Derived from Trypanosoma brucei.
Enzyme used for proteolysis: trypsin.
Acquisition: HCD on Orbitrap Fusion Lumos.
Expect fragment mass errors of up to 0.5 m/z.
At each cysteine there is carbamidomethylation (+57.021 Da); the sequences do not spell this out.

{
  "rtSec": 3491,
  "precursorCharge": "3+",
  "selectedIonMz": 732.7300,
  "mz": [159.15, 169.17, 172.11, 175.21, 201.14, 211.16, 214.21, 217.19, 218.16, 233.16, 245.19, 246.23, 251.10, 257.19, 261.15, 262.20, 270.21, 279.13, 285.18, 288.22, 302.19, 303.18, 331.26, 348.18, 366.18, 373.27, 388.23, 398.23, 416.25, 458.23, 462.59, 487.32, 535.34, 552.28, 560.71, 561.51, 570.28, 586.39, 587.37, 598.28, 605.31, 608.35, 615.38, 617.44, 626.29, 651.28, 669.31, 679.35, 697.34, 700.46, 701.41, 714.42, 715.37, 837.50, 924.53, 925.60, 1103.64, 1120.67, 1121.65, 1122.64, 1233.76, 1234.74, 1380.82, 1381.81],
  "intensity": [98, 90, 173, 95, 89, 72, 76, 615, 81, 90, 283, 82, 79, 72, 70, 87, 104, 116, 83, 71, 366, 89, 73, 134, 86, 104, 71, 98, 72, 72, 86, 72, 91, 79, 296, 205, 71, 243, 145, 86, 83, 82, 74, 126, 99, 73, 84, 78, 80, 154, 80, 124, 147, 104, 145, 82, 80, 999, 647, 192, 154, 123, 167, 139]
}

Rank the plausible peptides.
MLGVGASSLFLPVSHNPTVNR - 99%

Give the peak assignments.
y10: 1120.67
y10 M+1: 1121.65
a2: 217.19
b3: 302.19
y10²⁺: 560.71
b2: 245.19
y5: 586.39
y12: 1380.82
y6: 700.46
y11: 1233.76
y8: 924.53
y12 M+1: 1381.81
y11²⁺: 617.44
y11 M+1: 1234.74
a4: 373.27
y7: 837.50
y1: 175.21
b4²⁺: 201.14
b7-H2O: 598.28
y11-H2O²⁺: 608.35
y8 M+1: 925.60
y10-NH3: 1103.64
y6 M+1: 701.41
b5: 458.23
y3: 388.23